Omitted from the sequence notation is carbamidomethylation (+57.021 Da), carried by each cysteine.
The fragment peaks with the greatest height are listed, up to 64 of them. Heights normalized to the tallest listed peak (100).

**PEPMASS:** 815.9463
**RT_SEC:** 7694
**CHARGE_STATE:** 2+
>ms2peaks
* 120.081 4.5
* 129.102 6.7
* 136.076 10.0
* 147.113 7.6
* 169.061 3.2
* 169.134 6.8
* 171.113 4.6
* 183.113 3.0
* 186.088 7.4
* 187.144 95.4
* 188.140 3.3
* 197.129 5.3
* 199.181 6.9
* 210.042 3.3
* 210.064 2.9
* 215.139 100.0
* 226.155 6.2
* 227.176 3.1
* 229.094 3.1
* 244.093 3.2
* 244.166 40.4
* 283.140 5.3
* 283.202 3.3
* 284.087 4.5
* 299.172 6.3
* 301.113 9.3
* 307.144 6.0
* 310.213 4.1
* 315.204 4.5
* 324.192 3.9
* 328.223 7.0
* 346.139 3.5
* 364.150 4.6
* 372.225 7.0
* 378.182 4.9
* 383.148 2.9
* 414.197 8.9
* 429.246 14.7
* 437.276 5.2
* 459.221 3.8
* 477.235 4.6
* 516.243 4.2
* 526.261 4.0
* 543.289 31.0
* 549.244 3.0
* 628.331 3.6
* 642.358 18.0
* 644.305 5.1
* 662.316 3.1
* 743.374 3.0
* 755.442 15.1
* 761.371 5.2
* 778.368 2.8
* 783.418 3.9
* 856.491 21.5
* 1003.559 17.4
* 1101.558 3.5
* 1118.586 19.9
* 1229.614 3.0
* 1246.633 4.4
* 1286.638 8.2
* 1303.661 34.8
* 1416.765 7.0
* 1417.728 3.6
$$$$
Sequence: TLIGQDFTLVNGGAPK, high, 99%
Elemental formula: C73H119N19O23
Theoretical neutral mass: 1629.8726 Da
Matched intensity: 84%
Backbone bonds with an ion: 14 of 15
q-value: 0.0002
Order not shown by the fragments: T1-L2
Fragment matches: {"imm F": 120.081, "y1-H2O+": 129.102, "y1+": 147.113, "internal IG": 171.113, "internal GQ": 186.088, "a2+": 187.144, "b2-H2O+": 197.129, "internal LI-CO": 199.181, "b2+": 215.139, "y2-H2O+": 226.155, "internal LI": 227.176, "internal NGG": 229.094, "internal QD": 244.093, "y2+": 244.166, "internal GGAP": 283.140, "internal IGQ": 299.172, "internal GQD": 301.113, "b3-H2O+": 310.213, "y3+": 315.204, "b3+": 328.223, "internal DFT-H2O": 346.139, "internal DFT": 364.150, "y4+": 372.225, "internal IGQD": 414.197, "y5+": 429.246, "internal DFTL": 477.235, "y6-NH3+": 526.261, "y6+": 543.289, "b6+": 628.331, "y7+": 642.358, "y8+": 755.442, "y9+": 856.491, "y10+": 1003.559, "y11-NH3+": 1101.558, "y11+": 1118.586, "y12-NH3+": 1229.614, "y12+": 1246.633, "y13-NH3+": 1286.638, "y13+": 1303.661}

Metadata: The study's record names Caenorhabditis elegans and Homo sapiens. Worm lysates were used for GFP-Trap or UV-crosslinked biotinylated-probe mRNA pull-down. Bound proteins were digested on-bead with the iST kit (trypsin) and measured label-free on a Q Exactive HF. Digestion protease: trypsin. Mass spectrometer: Q Exactive HF. Fragmentation method: HCD.